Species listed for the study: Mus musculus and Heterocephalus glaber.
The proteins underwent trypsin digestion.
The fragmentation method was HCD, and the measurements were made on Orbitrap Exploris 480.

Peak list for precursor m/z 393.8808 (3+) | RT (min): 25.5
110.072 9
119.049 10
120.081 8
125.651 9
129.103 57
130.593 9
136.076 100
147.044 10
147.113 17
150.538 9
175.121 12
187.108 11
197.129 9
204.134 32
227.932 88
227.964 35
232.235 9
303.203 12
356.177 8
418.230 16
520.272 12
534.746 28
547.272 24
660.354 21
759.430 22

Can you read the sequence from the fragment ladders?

Precursor m/z 393.8808 at 3+ works out to 1178.621 Da neutral mass.

y-ion series, C-terminus onward, starting at 19.018 (water plus a proton):
y1 147.113: +128.095 = K
y2 204.134: +57.021 = G
y3 303.203: +99.069 = V
y4 418.230: +115.027 = D
y5 547.272: +129.042 = E
y6 660.354: +113.082 = L/I
y7 759.430: +99.076 = V
Subtract the last y ion from the whole peptide (MH+): 420.20 = a gap of unknown composition

Together the steps give <gap 420.20>VLEDVGK, with each open stretch written as its mass. L is written for L/I.

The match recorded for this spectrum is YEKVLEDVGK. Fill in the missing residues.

YEK accounts for the 420.20 gap (calc. 420.201).
Its calculated mass is 1178.618 Da, and the precursor gives 1178.621.

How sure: 99%
Peak labels:
y1-H2O	129.103
Imm-Y	136.076
y1	147.113
y2-NH3	187.108
y2	204.134
y3	303.203
y4	418.230
b4	520.272
y5	547.272
y6	660.354
y7	759.430